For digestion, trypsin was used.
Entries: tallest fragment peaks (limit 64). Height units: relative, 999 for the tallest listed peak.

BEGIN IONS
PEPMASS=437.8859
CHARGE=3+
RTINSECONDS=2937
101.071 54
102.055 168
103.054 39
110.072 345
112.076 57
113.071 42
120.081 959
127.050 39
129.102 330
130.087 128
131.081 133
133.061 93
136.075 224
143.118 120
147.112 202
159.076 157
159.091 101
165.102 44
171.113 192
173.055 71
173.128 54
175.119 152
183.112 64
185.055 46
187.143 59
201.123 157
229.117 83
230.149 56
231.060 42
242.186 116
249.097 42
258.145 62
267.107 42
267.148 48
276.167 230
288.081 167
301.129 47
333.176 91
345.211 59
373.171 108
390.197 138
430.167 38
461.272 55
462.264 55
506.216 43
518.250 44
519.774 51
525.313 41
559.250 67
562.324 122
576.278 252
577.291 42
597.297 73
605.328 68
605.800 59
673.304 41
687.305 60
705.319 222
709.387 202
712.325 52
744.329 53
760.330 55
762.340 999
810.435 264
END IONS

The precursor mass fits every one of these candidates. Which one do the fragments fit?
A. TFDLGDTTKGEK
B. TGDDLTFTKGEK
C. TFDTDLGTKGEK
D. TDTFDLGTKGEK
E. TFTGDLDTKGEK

B; TGDDLTFTKGEK. Looking at matched b and y ions, we get 5 for A, 11 for B, 5 for C, 5 for D and 5 for E.

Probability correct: 99%
Marked peaks:
147.112,y1
333.176,y3
461.272,y4
562.324,y5
709.387,y6
810.435,y7
462.264,y8^2
519.774,y9^2
577.291,y10^2
605.800,y11^2
159.076,b2
129.102,y1-H2O
130.087,y1-NH3
258.145,y2-H2O
131.081,a2
288.081,internal GDD
102.055,imm. E
120.081,imm. F